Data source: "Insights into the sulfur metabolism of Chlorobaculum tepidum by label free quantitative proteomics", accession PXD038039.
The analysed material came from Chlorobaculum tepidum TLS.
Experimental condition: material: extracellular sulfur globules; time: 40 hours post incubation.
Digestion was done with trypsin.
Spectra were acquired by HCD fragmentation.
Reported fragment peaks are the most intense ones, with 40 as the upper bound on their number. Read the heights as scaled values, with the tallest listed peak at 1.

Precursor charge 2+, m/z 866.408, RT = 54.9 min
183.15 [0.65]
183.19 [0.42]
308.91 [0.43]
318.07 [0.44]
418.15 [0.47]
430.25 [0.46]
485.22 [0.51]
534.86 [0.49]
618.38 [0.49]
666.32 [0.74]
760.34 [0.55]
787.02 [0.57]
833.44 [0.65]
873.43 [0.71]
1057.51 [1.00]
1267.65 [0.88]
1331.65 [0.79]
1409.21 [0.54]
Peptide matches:
* ESPSPLTM[Oxidation]LFQM[Dioxidation]FR: very weak
Precursor neutral mass: 1730.801 Da
Peak assignments: 485.22 [y3] | 666.32 [y10++] | 760.34 [y5] | 873.43 [y6] | 1057.51 [y8-CH4SO] | 1267.65 [y10-CH4SO] | 1331.65 [y10]